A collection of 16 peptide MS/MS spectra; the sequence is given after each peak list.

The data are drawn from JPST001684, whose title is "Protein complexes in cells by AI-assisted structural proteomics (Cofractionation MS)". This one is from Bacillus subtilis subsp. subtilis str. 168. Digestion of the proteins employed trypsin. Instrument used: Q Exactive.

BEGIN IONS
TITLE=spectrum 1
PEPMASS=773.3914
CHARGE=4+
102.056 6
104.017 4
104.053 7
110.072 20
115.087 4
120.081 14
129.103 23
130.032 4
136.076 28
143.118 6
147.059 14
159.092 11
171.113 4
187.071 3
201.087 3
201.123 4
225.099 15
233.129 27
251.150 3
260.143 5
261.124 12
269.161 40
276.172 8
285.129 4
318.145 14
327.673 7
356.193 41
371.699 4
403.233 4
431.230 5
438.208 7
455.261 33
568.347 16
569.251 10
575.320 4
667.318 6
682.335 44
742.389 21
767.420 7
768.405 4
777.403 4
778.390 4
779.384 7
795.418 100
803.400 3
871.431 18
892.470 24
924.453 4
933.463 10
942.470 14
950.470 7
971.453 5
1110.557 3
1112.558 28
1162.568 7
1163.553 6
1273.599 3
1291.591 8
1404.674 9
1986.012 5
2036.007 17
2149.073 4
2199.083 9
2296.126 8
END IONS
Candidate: KGDHMLLPYGLGEFKLEGYAEC[+71.0371]IVSHL (90%)
Protein: Mannose-6-phosphate isomerase ManA (manA, O31646)
What each peak is: Imm-E at 102.056 | Imm-M at 104.053 | Imm-H at 110.072 | Imm-F at 120.081 | Imm-Y at 136.076 | int. GL-CO at 143.118 | int. GL at 171.113 | int. GE at 187.071 | int. AE at 201.087 | int. SH at 225.099 | int. PY-CO at 233.129 | y2-H2O at 251.150 | int. PY at 261.124 | y2 at 269.161 | int. FK at 276.172 | b5++ at 285.129 | int. PYG at 318.145 | y3 at 356.193 | y6++ at 371.699 | int. LPYG at 431.230 | b4 at 438.208 | y4 at 455.261 | y5 at 568.347 | b5 at 569.251 | b6 at 682.335 | y6 at 742.389 | a7 at 767.420 | b7-H2O at 777.403 | b7-NH3 at 778.390 | b7 at 795.418 | y7 at 871.431 | b8 at 892.470 | y8-H2O at 924.453 | y16++ at 933.463 | y8 at 942.470 | b20++ at 1110.557 | b10 at 1112.558 | y10 at 1162.568 | y11-H2O at 1273.599 | y11 at 1291.591 | y12 at 1404.674 | b18 at 1986.012 | y18 at 2036.007 | b19 at 2149.073 | y19 at 2199.083 | y20 at 2296.126

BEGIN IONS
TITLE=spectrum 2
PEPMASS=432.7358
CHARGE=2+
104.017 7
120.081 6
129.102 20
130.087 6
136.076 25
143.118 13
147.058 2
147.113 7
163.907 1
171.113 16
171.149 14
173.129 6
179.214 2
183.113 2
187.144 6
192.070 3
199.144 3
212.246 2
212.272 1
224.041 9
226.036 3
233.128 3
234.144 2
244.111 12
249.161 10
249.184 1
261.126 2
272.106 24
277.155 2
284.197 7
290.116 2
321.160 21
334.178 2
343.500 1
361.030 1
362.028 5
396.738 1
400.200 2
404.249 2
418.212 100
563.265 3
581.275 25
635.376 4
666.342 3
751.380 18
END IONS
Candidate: LGLYPC[+71.0371]K (90%)
Protein: CTP synthase (pyrG, P13242)
What each peak is: y1-H2O at 129.102 | y1-NH3 at 130.087 | Imm-Y at 136.076 | a2 at 143.118 | y1 at 147.113 | b2 at 171.113 | int. YP-CO at 233.128 | int. PC[+71.0371]-CO at 244.111 | int. LY-CO at 249.161 | int. YP at 261.126 | int. PC[+71.0371] at 272.106 | int. LY at 277.155 | b3 at 284.197 | y2 at 321.160 | int. GLY at 334.178 | y3-H2O at 400.200 | y3 at 418.212 | y4-H2O at 563.265 | y4 at 581.275 | y6 at 751.380

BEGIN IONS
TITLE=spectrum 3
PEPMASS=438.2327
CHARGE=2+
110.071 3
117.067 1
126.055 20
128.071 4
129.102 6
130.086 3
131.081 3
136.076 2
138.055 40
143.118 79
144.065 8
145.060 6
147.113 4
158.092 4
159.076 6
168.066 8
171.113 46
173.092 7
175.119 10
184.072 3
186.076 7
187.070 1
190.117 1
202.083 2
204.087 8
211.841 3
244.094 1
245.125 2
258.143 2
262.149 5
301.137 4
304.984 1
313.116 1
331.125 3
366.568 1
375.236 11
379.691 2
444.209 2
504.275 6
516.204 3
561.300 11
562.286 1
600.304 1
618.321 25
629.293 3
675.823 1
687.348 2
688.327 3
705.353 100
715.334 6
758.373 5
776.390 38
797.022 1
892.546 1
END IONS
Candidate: VASGGELSR (99%)
Explained intensity: 71%
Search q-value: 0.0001
Protein: DNA repair protein RecN (recN, P17894)
What each peak is: int. SG-CO at 117.067 | int. AS-CO at 131.081 | a2 at 143.118 | int. SG at 145.060 | y1-NH3 at 158.092 | int. AS at 159.076 | b2 at 171.113 | y1 at 175.119 | int. SGG-H2O at 184.072 | int. GE at 187.070 | int. SGG at 202.083 | int. GGE at 244.094 | y2-NH3 at 245.125 | b3 at 258.143 | y2 at 262.149 | int. SGGE at 331.125 | y3 at 375.236 | y8-H2O++ at 379.691 | y4 at 504.275 | y5 at 561.300 | y6 at 618.321 | y7-H2O at 687.348 | y7-NH3 at 688.327 | y7 at 705.353 | y8-H2O at 758.373 | y8 at 776.390

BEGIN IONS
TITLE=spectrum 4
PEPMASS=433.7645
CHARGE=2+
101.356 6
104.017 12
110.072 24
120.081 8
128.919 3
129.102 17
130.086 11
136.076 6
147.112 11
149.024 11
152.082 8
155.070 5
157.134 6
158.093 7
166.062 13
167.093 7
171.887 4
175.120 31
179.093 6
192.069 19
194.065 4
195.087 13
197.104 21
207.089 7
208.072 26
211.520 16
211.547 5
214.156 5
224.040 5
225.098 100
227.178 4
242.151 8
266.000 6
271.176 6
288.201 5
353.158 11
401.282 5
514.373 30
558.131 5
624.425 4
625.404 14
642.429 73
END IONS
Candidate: SHQLLLR (99%)
Explained intensity: 60%
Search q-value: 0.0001
Protein: Proline--tRNA ligase (proS, O31755)
What each peak is: Imm-H at 110.072 | y1-NH3 at 158.093 | y1 at 175.120 | a2 at 197.104 | b2-H2O at 207.089 | int. QL-CO at 214.156 | b2 at 225.098 | int. LL at 227.178 | int. QL at 242.151 | y2-NH3 at 271.176 | y2 at 288.201 | b3 at 353.158 | y3 at 401.282 | y4 at 514.373 | y5-NH3 at 625.404 | y5 at 642.429

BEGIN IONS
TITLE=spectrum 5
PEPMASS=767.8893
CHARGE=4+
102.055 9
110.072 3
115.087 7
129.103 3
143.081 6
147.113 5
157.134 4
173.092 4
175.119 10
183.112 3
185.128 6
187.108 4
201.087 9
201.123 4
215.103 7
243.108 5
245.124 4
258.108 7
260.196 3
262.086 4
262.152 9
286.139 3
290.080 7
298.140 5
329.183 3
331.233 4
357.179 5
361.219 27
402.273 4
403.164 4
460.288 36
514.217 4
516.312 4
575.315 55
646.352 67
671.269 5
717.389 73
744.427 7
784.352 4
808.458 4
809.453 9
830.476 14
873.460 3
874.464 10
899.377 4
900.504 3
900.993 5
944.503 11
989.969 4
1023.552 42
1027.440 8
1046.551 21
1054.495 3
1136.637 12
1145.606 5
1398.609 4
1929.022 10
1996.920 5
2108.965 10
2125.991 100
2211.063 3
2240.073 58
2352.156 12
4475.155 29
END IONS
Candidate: DC[+71.0371]LMHIDQLEELVRETELLAADVVSR (90%)
Protein: Endoribonuclease YloC (yloC, O34441)
What each peak is: Imm-E at 102.055 | Imm-H at 110.072 | int. AA-CO at 115.087 | int. AA at 143.081 | int. LA-CO at 157.134 | y1 at 175.119 | int. LA at 185.128 | int. VS at 187.108 | int. DV at 215.103 | y2-NH3 at 245.124 | int. AAD at 258.108 | a2 at 262.086 | y2 at 262.152 | int. ADV at 286.139 | b2 at 290.080 | int. IDQ at 357.179 | y3 at 361.219 | b3 at 403.164 | y4 at 460.288 | b8++ at 514.217 | y5 at 575.315 | y6 at 646.352 | b5 at 671.269 | y7 at 717.389 | b6 at 784.352 | y8 at 830.476 | b7 at 899.377 | y16++ at 900.504 | b16-H2O++ at 989.969 | b8 at 1027.440 | b17-H2O++ at 1054.495 | b11 at 1398.609 | y17 at 1929.022 | b16 at 1996.920 | b17-NH3 at 2108.965 | b17 at 2125.991 | b19 at 2352.156

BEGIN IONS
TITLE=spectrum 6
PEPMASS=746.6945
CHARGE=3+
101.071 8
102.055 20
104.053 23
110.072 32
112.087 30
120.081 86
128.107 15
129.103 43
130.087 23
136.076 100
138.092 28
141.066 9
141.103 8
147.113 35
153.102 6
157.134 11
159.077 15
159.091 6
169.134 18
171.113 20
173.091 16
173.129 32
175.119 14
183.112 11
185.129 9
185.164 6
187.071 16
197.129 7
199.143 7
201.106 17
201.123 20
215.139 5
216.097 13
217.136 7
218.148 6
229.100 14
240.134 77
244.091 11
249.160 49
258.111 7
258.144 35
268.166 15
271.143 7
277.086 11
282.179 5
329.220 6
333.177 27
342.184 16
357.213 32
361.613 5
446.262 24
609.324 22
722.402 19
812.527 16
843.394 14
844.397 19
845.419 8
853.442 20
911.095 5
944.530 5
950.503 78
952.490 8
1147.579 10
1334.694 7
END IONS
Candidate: GTVVIGEGEMDEAPMLYIGEK (99%)
Explained intensity: 60%
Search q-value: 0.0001
Protein: Fructose-1,6-bisphosphatase class 2 (glpX, Q03224)
What each peak is: Imm-E at 102.055 | Imm-M at 104.053 | y1-H2O at 129.103 | y1-NH3 at 130.087 | Imm-Y at 136.076 | b2-H2O at 141.066 | y1 at 147.113 | b2 at 159.077 | int. IG at 171.113 | int. TV-CO at 173.129 | int. TV-H2O at 183.112 | int. GE at 187.071 | int. VV at 199.143 | int. PM-CO at 201.106 | int. TV at 201.123 | int. PM at 229.100 | b3-H2O at 240.134 | int. GEG at 244.091 | b3 at 258.144 | a4 at 329.220 | y3 at 333.177 | int. PML at 342.184 | b4 at 357.213 | y4 at 446.262 | y5 at 609.324 | y6 at 722.402 | y7 at 853.442 | y8 at 950.503

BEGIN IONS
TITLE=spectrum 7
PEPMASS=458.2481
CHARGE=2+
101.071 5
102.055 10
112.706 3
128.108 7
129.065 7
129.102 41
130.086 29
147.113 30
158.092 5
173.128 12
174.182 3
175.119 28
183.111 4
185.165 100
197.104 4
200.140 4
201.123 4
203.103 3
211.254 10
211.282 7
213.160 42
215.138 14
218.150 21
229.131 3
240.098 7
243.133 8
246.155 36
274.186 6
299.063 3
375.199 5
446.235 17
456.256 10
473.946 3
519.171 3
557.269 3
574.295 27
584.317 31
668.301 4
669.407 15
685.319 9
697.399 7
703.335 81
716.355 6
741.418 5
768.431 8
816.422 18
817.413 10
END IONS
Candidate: VLEQAEAR (99%)
Explained intensity: 56%
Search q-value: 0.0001
Protein: Nuclease SbcCD subunit C (sbcC, O06714)
What each peak is: Imm-Q at 101.071 | Imm-E at 102.055 | y1-NH3 at 158.092 | y1 at 175.119 | a2 at 185.165 | b2 at 213.160 | int. LE-CO at 215.138 | y2-NH3 at 229.131 | int. LE at 243.133 | y2 at 246.155 | y3 at 375.199 | y4 at 446.235 | y5-NH3 at 557.269 | y5 at 574.295 | y6 at 703.335 | y7 at 816.422

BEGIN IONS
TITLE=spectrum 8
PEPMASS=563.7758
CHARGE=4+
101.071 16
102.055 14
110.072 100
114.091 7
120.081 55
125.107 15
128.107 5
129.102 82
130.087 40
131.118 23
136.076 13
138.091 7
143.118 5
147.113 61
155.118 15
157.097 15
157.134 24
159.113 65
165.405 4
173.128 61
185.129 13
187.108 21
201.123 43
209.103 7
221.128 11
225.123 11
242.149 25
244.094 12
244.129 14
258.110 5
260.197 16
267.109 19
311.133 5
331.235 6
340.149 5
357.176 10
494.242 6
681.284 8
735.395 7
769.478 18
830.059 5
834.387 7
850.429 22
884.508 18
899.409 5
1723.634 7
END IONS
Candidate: LSVGVEHADDLEHDFEQALK (90%)
Explained intensity: 75%
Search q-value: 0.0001
Protein: Cystathionine beta-lyase MetC (metC, O31632)
What each peak is: Imm-Q at 101.071 | Imm-E at 102.055 | Imm-H at 110.072 | Imm-F at 120.081 | y1-H2O at 129.102 | y1-NH3 at 130.087 | y1 at 147.113 | int. VG at 157.097 | int. AL-CO at 157.134 | int. SV-CO at 159.113 | a2 at 173.128 | int. AL at 185.129 | int. SV at 187.108 | b2 at 201.123 | int. HA at 209.103 | int. SVG at 244.129 | int. EQ at 258.110 | y2 at 260.197 | int. EH at 267.109 | y3 at 331.235 | y8++ at 494.242 | y6 at 735.395 | y14++ at 834.387 | y7 at 850.429

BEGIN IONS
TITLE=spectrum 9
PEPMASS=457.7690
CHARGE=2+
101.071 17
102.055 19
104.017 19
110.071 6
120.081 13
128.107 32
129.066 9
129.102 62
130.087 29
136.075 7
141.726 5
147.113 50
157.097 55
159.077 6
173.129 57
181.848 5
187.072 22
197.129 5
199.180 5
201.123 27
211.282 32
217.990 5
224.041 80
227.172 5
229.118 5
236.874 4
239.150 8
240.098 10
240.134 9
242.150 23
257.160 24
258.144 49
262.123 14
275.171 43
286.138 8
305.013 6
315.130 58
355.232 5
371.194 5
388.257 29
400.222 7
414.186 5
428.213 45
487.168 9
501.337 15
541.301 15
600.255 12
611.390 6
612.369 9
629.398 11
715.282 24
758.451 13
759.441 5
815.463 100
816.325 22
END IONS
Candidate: VGEQLIQK (99%)
Explained intensity: 60%
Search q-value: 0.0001
Protein: UPF0754 membrane protein YheB (yheB, O07543)
What each peak is: Imm-Q at 101.071 | Imm-E at 102.055 | a2 at 129.102 | y1-NH3 at 130.087 | y1 at 147.113 | b2 at 157.097 | int. GE-CO at 159.077 | int. GE at 187.072 | int. QL at 242.150 | y2-H2O at 257.160 | a3 at 258.144 | y2 at 275.171 | b3 at 286.138 | int. GEQ at 315.130 | int. QLI at 355.232 | int. EQL at 371.194 | y3 at 388.257 | int. GEQL at 428.213 | y4 at 501.337 | y5-NH3 at 612.369 | y5 at 629.398 | y6 at 758.451 | y7 at 815.463

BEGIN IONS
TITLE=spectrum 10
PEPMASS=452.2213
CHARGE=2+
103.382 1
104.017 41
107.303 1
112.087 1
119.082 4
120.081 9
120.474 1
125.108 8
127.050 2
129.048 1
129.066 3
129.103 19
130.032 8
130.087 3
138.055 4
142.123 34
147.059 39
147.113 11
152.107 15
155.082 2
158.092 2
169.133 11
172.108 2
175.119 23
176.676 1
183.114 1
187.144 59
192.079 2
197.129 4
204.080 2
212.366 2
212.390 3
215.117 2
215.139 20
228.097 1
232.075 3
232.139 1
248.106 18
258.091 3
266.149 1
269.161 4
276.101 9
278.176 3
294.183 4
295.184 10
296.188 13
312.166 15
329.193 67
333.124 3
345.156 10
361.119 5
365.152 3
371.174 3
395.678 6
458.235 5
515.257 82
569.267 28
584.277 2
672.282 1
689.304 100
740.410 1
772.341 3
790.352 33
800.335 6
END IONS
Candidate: LTC[+71.0371]GEPGR (90%)
Protein: Uncharacterized isochorismatase family protein PncA (pncA, O32091)
What each peak is: Imm-R-NH3 at 112.087 | int. PG at 155.082 | y1-NH3 at 158.092 | y1 at 175.119 | a2 at 187.144 | b2-H2O at 197.129 | int. C[+71.0371]G-CO at 204.080 | y2-NH3 at 215.117 | b2 at 215.139 | int. C[+71.0371]G at 232.075 | y2 at 232.139 | int. TC[+71.0371]-CO at 248.106 | int. TC[+71.0371]-H2O at 258.091 | int. TC[+71.0371] at 276.101 | y3-NH3 at 312.166 | y3 at 329.193 | int. TC[+71.0371]G at 333.124 | y6++ at 345.156 | int. C[+71.0371]GE at 361.119 | b3-H2O at 371.174 | y7++ at 395.678 | y4 at 458.235 | y5 at 515.257 | y6-NH3 at 672.282 | y6 at 689.304 | y7-H2O at 772.341 | y7 at 790.352

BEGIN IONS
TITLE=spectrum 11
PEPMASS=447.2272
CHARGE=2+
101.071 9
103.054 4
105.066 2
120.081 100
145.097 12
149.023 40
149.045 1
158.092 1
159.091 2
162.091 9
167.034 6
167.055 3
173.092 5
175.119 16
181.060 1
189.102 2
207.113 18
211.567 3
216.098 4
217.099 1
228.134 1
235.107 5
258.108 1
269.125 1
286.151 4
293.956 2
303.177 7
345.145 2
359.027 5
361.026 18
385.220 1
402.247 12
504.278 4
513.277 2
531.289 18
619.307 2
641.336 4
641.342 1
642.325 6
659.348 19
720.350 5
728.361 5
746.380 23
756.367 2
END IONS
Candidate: FSQEVQR (99%)
Explained intensity: 65%
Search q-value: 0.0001
Protein: Flotillin-like protein FloT (floT, O32076)
What each peak is: Imm-Q at 101.071 | Imm-F at 120.081 | y1-NH3 at 158.092 | y1 at 175.119 | a2 at 207.113 | int. SQ at 216.098 | b2-H2O at 217.099 | int. VQ at 228.134 | b2 at 235.107 | int. QE at 258.108 | y2-NH3 at 286.151 | y2 at 303.177 | y3-NH3 at 385.220 | y3 at 402.247 | y4-H2O at 513.277 | y4 at 531.289 | y5-H2O at 641.336 | y5-NH3 at 642.325 | y5 at 659.348 | y6 at 746.380

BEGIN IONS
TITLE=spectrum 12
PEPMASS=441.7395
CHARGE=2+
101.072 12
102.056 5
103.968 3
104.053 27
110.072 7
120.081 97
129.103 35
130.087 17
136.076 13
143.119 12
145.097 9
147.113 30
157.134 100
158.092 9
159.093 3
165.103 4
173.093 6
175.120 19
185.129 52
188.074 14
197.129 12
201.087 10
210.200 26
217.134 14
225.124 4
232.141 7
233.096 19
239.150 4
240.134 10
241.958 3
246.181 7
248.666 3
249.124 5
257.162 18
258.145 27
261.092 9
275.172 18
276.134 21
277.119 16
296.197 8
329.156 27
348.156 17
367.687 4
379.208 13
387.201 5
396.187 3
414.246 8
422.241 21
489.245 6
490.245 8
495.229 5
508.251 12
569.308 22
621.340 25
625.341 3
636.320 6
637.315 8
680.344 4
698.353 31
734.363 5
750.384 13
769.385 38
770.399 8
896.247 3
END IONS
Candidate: LAEFFQK (99%)
Explained intensity: 60%
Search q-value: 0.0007
Protein: Cystathionine beta-lyase MetC (metC, O31632)
What each peak is: Imm-Q at 101.072 | Imm-E at 102.056 | Imm-F at 120.081 | y1-H2O at 129.103 | y1-NH3 at 130.087 | y1 at 147.113 | a2 at 157.134 | int. AE-CO at 173.093 | b2 at 185.129 | int. AE at 201.087 | int. EF-CO at 249.124 | y2-H2O at 257.162 | y2-NH3 at 258.145 | y2 at 275.172 | int. FQ at 276.134 | int. EF at 277.119 | int. AEF at 348.156 | y3 at 422.241 | y4 at 569.308 | y5-H2O at 680.344 | y5 at 698.353 | y6 at 769.385

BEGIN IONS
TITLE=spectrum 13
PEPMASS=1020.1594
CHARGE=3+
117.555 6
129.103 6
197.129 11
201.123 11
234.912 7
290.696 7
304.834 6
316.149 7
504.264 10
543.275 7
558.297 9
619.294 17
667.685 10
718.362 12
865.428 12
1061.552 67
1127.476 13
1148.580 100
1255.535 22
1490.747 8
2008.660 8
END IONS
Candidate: SDPTDGHGGFGVGALSLDNISPVFVDVEEK (90%)
Explained intensity: 86%
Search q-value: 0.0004
Protein: Uncharacterized protein YwhD (ywhD, P70996)
What each peak is: y1-H2O at 129.103 | int. PV at 197.129 | int. LS at 201.123 | int. SLD at 316.149 | y4 at 504.264 | int. PVFVD at 558.297 | y5 at 619.294 | y6 at 718.362 | y7 at 865.428 | y9 at 1061.552 | b12 at 1127.476 | y10 at 1148.580 | b14 at 1255.535 | y13 at 1490.747

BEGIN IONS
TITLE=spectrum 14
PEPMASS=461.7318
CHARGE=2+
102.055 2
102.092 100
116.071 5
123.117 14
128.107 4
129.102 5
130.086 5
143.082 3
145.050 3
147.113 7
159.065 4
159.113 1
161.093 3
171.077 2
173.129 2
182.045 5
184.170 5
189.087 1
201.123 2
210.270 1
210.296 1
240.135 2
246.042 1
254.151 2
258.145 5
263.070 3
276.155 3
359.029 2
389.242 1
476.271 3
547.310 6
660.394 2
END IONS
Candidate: DM(ox)IASLEK (99%)
Explained intensity: 20%
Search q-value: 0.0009
Protein: Pyruvate kinase (pyk, P80885)
What each peak is: Imm-E at 102.055 | y1-H2O at 129.102 | y1-NH3 at 130.086 | y1 at 147.113 | y2-H2O at 258.145 | b2 at 263.070 | y2 at 276.155 | y3 at 389.242 | y4 at 476.271 | y5 at 547.310 | y6 at 660.394

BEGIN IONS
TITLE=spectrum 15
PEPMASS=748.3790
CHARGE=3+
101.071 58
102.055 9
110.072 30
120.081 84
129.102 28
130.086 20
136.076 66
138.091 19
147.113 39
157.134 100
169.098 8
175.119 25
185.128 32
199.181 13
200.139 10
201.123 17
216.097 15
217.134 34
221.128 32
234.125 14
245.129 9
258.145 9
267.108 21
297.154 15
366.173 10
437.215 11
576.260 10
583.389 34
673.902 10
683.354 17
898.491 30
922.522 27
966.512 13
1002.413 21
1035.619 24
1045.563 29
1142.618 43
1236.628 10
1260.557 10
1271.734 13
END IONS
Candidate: EHVAFVM(ox)GDVPFGEEPVLVR (90%)
Explained intensity: 34%
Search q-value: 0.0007
Protein: Riboflavin biosynthesis protein RibBA (ribBA, P17620)
What each peak is: a1 at 102.055 | Imm-H at 110.072 | Imm-F at 120.081 | y1 at 175.119 | b2 at 267.108 | b3 at 366.173 | b4 at 437.215 | y5 at 583.389 | b6 at 683.354 | y8 at 898.491 | y9 at 1045.563 | y10 at 1142.618

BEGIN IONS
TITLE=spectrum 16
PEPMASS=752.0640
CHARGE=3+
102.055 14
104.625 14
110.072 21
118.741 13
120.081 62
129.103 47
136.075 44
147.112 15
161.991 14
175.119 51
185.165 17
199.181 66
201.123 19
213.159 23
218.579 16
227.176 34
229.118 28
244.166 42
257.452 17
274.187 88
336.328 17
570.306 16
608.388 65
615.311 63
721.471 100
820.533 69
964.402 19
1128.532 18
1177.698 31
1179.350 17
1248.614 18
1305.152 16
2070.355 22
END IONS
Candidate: RLAPAVLVIEDIDSM(ox)PEDVR (90%)
Explained intensity: 53%
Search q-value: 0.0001
Protein: Uncharacterized ATPase YjoB (yjoB, O34703)
What each peak is: Imm-E at 102.055 | y1 at 175.119 | int. VL-CO at 185.165 | int. DI-CO at 201.123 | int. VL at 213.159 | int. DI at 229.118 | y2 at 274.187 | b6 at 608.388 | y5 at 615.311 | b7 at 721.471 | b8 at 820.533 | y8 at 964.402 | b11 at 1177.698